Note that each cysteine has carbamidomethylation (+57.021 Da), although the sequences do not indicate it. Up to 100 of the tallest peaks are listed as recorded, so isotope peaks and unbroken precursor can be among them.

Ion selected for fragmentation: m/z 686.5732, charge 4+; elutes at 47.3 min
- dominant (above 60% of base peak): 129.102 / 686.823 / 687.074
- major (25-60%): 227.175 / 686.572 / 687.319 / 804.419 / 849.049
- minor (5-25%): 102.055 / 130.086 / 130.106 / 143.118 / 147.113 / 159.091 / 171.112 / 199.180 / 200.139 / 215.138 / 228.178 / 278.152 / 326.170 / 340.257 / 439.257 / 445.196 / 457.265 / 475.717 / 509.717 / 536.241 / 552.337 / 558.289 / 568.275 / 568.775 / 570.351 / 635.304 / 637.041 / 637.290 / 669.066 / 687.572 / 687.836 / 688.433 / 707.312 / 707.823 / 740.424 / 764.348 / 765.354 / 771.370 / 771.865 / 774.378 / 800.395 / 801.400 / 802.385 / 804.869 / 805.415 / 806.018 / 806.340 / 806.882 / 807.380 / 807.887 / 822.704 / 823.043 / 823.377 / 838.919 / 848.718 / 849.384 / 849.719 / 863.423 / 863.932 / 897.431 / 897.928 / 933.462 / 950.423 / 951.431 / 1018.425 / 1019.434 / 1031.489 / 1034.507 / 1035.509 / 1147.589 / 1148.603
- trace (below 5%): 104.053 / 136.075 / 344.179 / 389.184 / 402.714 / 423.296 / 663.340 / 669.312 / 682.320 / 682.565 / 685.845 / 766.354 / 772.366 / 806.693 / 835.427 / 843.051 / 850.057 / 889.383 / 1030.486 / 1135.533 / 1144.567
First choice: AKKDDTDDEIAKYDGKWEVEEMK, 99%
Elemental formula: C118H183N29O44S; Precursor mass error: -2.1 ppm; Share of listed intensity explained: 62%; Precursor neutral mass: 2742.264 Da
Identified fragments: 129.102 y1-H2O, 686.823 p++++ isotope, 687.074 p++++ 2nd isotope, 687.319 p++++ 3rd isotope, 686.572 p++++, 849.049 y21+++ isotope, 849.384 y21+++ 2nd isotope, 278.152 y2, 200.139 b2, 950.423 y7, 764.348 y6, 848.718 y21+++, 807.380 y13++ isotope, 806.882 y13++, 849.719 y21+++ 3rd isotope, 147.113 y1, 568.275 y9++, 159.091 immonium W, 635.304 y5, 1018.425 b9, 804.869 b14++, 897.928 b16++ isotope, 771.370 y12++, 951.431 y7 isotope, 897.431 b16++, 823.043 b21+++ isotope, 707.312 y11++, 806.018 y20+++, 509.717 b9++, 771.865 y12++ isotope, 475.717 y7++, 568.775 y9++ isotope, 130.086 y1-NH3, 536.241 y4, 765.354 y6 isotope, 130.106 y1-H2O isotope, 807.887 y13++ 2nd isotope, 445.196 b8++, 102.055 immonium E, 863.423 y14++, 1019.434 b9 isotope, 863.932 y14++ isotope, 822.704 b21+++, 823.377 b21+++ 2nd isotope, 558.289 b5, 889.383 b8, 136.075 immonium Y, 104.053 immonium M, 1135.533 y9, 682.565 p-NH3++++ isotope, 389.184 y3-H2O, 766.354 y6 2nd isotope, 682.320 p-NH3++++, 772.366 y12++ 2nd isotope

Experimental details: The sample was taken from Homo sapiens. Recorded for this sample: extract: whole proteome; method: triplex SILAC (light/medium/heavy), basic reversed-phase fractionation, Q Exactive; silac mix: light lenalidomide 1 uM, medium lenalidomide 10 uM, heavy DMSO; fraction: 12. Proteolysis: trypsin. Fragmentation mode: HCD.